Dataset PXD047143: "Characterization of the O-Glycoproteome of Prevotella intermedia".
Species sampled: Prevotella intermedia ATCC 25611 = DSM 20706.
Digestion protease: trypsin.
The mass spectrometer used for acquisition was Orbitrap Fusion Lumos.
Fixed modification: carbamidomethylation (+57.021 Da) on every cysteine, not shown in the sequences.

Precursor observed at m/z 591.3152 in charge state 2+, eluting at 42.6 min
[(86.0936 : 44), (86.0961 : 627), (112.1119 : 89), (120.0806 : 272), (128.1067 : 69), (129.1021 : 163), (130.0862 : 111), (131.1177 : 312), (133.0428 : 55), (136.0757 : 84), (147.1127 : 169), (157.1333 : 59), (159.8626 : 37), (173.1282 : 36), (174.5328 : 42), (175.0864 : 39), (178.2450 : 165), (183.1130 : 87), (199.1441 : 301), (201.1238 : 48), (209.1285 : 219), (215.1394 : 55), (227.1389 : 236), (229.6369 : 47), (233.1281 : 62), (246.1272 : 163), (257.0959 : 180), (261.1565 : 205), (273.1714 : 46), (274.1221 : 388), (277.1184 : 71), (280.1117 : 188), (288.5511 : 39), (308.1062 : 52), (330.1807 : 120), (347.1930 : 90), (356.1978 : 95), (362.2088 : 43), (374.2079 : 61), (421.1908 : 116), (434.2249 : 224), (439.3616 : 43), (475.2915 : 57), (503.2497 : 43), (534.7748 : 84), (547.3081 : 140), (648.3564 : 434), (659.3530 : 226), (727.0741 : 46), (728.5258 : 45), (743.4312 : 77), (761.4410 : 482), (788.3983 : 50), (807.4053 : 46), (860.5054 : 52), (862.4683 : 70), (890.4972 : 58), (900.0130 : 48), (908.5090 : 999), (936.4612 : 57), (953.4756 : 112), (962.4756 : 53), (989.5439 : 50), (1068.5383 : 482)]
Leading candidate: ICFLTLSGE[+14.0157]K - 90%
Modifications: methylation on E9 | Elemental formula: C53H88N12O16S | Calculated mass: 1180.6162 Da | Precursor mass error: -0.3 ppm | Matched intensity: 62% | Bond coverage: 8 of 9 | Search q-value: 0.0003 | Stretches of unproven order: G8-E9
Peaks accounted for: 908.5090: y8+, 86.0961: imm(L/I), 1068.5383: y9+, 761.4410: y7+, 648.3564: y6+, 274.1221: b2+, 120.0806: imm(F), 434.2249: y4+, 280.1117: int. CF-CO, 147.1127: y1+, 129.1021: y1-H2O+, 246.1272: a2+, 547.3081: y5+, 421.1908: b3+, 130.0862: y1-NH3+, 347.1930: y3+, 183.1130: int. LS-H2O, 534.7748: y9++, 743.4312: y7-H2O+, 890.4972: y8-H2O+, 475.2915: int. FLTL, 133.0428: imm(C(cam)), 215.1394: int. LT, 308.1062: int. CF, 201.1238: int. LS, 362.2088: int. FLT, 173.1282: int. LS-CO